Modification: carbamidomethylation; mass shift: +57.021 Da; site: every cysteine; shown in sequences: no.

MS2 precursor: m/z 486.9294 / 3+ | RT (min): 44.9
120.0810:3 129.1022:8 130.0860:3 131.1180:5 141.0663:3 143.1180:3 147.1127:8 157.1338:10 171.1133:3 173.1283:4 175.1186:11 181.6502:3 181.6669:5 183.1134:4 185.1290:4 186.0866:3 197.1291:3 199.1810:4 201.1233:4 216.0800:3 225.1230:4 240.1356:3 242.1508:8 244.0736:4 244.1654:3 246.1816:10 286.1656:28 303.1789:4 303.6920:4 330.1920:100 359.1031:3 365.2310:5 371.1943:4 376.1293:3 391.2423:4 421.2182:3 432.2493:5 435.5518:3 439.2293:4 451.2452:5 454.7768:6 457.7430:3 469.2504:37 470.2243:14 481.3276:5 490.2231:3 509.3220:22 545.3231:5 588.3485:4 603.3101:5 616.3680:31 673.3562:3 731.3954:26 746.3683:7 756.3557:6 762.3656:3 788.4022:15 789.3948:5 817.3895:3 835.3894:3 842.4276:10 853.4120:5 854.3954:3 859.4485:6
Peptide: LARPAPPSTEYTR
Confidence: fairly confident
PTMs: none
Molecular formula: C64H103N19O20
Calculated monoisotopic mass: 1457.7627 Da
Precursor error: +2.5 ppm
Intensity explained: 15%
Protein's organism: Mycobacterium tuberculosis
Measured neutral mass: 1457.766 Da
Fragment annotation:
| m/z | ion |
|---|---|
| 509.3220 | b5 |
| 175.1186 | y1 |
| 157.1338 | a2 |
| 756.3557 | y6 |
| 481.3276 | a5 |
| 853.4120 | y7 |
| 185.1290 | b2 |
| 439.2293 | y3 |
| 303.6920 | b6(2+) |
| 673.3562 | y12(2+) |
| 835.3894 | y7-H2O |
| 421.2182 | y3-H2O |

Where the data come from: This one is from Mycobacterium tuberculosis H37Rv. Enzyme used for proteolysis: trypsin. Spectrometer: Orbitrap Eclipse.